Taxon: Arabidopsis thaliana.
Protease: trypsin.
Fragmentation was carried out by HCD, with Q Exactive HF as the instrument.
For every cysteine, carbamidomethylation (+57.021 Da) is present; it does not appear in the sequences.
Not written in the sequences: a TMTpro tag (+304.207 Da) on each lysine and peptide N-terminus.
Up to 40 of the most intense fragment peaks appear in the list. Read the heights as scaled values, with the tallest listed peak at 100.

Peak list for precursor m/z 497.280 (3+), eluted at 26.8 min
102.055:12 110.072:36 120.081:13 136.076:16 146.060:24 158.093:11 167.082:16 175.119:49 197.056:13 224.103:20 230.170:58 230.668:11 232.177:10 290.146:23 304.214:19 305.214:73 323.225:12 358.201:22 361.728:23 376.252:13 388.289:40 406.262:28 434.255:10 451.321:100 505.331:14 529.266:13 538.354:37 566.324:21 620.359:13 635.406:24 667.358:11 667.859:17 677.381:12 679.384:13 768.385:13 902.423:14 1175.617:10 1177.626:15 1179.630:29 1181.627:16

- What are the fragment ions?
  imm F 120.081 | y_2^2 304.214 | tag ion 305.214 | y_3^2 361.728 | y_1 451.321 | b_2 566.324 | b_4 768.385

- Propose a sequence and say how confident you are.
  FNSDDRK - 95%

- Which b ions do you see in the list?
  b2 and b4.

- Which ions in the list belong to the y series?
  y1, y2 and y3.

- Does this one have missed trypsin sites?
  Missed cleavage count: 1; located after R6.